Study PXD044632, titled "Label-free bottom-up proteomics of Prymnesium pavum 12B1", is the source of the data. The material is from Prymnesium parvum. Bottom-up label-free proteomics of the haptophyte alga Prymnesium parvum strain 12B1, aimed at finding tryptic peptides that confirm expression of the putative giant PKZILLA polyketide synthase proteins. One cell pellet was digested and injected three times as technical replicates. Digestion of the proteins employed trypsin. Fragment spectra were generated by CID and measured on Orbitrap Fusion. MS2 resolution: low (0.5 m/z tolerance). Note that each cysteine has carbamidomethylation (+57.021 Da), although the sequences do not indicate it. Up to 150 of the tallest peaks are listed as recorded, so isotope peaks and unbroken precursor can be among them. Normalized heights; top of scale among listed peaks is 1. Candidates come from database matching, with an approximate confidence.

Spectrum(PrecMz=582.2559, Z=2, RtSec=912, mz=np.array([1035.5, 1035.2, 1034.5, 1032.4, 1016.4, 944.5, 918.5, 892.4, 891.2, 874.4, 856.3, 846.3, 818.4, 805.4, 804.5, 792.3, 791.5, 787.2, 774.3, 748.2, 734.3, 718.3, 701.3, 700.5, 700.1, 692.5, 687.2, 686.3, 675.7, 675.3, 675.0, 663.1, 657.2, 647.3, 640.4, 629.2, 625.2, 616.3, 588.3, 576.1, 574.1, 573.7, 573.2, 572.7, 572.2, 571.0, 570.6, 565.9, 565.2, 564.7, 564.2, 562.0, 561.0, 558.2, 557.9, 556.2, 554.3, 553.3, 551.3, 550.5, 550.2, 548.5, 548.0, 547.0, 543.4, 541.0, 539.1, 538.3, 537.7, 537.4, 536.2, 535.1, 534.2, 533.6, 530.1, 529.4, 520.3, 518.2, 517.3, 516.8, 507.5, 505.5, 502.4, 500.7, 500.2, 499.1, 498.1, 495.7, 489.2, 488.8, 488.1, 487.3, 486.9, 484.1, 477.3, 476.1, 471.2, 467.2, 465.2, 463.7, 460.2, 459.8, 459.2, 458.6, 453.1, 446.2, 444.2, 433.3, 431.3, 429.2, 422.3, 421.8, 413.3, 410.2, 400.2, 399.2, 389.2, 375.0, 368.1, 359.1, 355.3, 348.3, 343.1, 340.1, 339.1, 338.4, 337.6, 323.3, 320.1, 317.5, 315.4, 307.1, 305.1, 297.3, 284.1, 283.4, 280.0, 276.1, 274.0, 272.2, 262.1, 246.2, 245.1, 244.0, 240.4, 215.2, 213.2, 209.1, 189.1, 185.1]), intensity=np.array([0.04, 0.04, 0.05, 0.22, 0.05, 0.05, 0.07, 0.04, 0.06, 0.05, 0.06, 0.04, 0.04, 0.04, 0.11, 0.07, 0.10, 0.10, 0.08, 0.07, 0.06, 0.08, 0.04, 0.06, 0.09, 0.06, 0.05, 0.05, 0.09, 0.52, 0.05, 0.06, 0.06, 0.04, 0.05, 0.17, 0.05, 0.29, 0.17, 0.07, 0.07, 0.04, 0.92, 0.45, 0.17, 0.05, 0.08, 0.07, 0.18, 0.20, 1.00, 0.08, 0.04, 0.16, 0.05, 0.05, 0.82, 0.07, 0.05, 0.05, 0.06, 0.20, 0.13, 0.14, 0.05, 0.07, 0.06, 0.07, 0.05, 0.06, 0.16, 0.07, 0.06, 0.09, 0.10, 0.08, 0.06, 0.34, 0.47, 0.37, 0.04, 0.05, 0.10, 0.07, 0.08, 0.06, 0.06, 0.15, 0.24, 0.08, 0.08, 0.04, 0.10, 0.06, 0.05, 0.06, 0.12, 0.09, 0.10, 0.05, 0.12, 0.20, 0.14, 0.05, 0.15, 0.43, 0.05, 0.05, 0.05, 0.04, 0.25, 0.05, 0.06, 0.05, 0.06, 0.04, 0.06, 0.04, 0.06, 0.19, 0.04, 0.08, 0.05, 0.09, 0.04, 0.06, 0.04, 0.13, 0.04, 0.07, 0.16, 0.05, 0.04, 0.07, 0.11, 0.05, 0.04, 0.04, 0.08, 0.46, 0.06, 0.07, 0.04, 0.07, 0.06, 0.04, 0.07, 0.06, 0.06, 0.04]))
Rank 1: MGGGGESAASSPR (confident)
PTMs: none | Formula: C44H74N16O19S | Matched intensity: 31% | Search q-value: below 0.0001 | Protein: ATPase F1/V1/A1 complex alpha/beta subunit nucleotide-binding domain-containing protein (AB1Y20_011074, A0AB34INF8) | Location: 145-157 | Organism: Prymnesium parvum | Precursor neutral mass: 1162.497 Da
Ion assignments: 573.2 parent-H2O 2+, 675.3 y7, 517.3 y5, 272.2 y2, 446.2 y4, 516.8 y12 2+, 489.2 b6, 1032.4 y12, 459.8 y10 2+, 359.1 y3, 629.2 b8-H2O, 588.3 y6, 558.2 b7-H2O, 471.2 b6-H2O, 804.5 y8, 488.1 y11 2+, 718.3 b9, 576.1 b7, 918.5 y10, 189.1 b2, 874.4 b11-H2O, 429.2 y4-NH3, 647.3 b8